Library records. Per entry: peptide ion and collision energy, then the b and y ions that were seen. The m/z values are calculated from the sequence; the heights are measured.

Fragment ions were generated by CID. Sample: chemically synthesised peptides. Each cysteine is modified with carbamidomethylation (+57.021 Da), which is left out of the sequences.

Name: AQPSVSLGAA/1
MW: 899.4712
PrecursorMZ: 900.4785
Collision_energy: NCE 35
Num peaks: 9
418.230 10 y5
483.256 50 b5
517.298 20 y6
570.288 50 b6
683.372 390 b7
701.383 819 y8
740.394 210 b8
811.431 999 b9
829.441 20 y9

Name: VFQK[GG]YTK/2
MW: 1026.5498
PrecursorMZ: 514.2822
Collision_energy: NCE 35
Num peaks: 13
147.113 10 y1
247.144 220 b2
248.160 100 y2
375.203 80 b3
391.214 120 y5^2
411.224 160 y3
464.748 500 y6^2
617.341 100 b4
653.362 400 y4
780.404 110 b5
781.420 999 y5
881.452 170 b6
928.489 100 y6

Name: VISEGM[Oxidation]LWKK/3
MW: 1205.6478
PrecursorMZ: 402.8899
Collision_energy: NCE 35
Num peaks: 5
213.160 110 b2
389.718 20 y6^2
454.239 10 y7^2
497.755 999 y8^2
554.297 90 y9^2

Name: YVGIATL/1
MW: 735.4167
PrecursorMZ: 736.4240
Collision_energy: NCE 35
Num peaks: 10
233.150 37 y2
263.139 148 b2
304.187 37 y3
320.160 284 b3
417.271 62 y4
433.245 542 b4
474.292 358 y5
504.282 999 b5
573.361 37 y6
605.329 888 b6

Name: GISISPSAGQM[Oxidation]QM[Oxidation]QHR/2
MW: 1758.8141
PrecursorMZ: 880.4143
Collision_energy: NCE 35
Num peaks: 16
440.236 187 y3
458.261 62 b5
587.272 187 y4
642.346 125 b7
651.788 999 y11^2
695.304 687 y12^2
715.330 125 y5
751.846 187 y13^2
795.362 437 y14^2
862.366 687 y6
1047.446 375 y8
1118.483 187 y9
1205.515 62 y10
1302.568 812 y11
1389.600 312 y12
1585.710 125 b15

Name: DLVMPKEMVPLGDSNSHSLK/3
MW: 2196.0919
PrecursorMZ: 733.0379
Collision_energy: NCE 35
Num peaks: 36
229.118 60 b2
328.187 140 b3
347.229 40 y3
386.701 50 y7^2
444.215 20 y8^2
459.227 40 b4
472.733 80 b8^2
484.288 30 y4
522.267 50 b9^2
529.267 20 y10^2
556.280 40 b5
571.320 90 y5
577.794 999 y11^2
627.328 60 y12^2
655.846 10 b12^2
685.363 60 y6
756.875 10 b14^2
757.369 30 y14^2
772.395 90 y7
813.417 50 b7
821.417 10 y15^2
869.943 819 y16^2
887.422 110 y8
925.942 160 b17^2
935.464 430 y17^2
944.458 639 b8
969.458 60 b18^2
984.998 270 y18^2
1026.000 70 b19^2
1041.540 30 y19^2
1043.526 629 b9
1057.527 90 y10
1154.580 370 y11
1253.663 30 b11
1310.685 10 b12
1425.712 10 b13

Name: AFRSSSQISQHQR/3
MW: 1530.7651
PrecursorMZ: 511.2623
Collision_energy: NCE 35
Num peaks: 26
175.119 71 y1
220.622 71 y3^2
303.178 178 y2
318.659 71 b6^2
328.167 250 y5^2
375.214 71 b3
382.688 107 b7^2
384.709 143 y6^2
439.230 143 b8^2
440.236 571 y3
462.246 36 b4
482.746 107 b9^2
492.254 107 y8^2
549.278 71 b5
568.295 321 y4
579.286 71 y10^2
615.305 143 b11^2
636.310 143 b6
655.327 999 y5
657.337 143 y11^2
679.334 143 b12^2
764.369 678 b7
768.411 214 y6
877.453 178 b8
964.485 36 b9
1092.543 71 b10

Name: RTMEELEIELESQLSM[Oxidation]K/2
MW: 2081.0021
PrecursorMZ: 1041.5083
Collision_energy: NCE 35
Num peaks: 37
381.180 150 y3
389.197 10 b3
476.244 40 y8^2
494.264 140 y4
501.750 40 b8^2
518.239 190 b4
566.271 70 b9^2
597.308 20 y10^2
622.323 100 y5
647.282 290 b5
661.829 20 y11^2
687.334 30 b11^2
709.355 400 y6
718.371 50 y12^2
730.851 70 b12^2
760.366 180 b6
794.880 110 b13^2
838.398 210 y7
851.422 40 b14^2
889.408 699 b7
894.938 90 b15^2
912.934 10 y15^2
951.482 240 y8
1002.492 999 b8
1080.524 330 y9
1131.535 779 b9
1193.608 270 y10
1244.619 450 b10
1322.651 80 y11
1373.662 789 b11
1435.735 90 y12
1460.694 160 b12
1564.777 50 y13
1588.752 300 b13
1701.836 460 b14
1788.868 180 b15
1935.904 40 b16

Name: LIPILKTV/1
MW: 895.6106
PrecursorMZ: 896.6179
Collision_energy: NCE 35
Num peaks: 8
324.228 190 b3
347.229 70 y3
437.312 270 b4
460.313 80 y4
550.396 360 b5
670.450 999 y6
678.491 150 b6
779.539 659 b7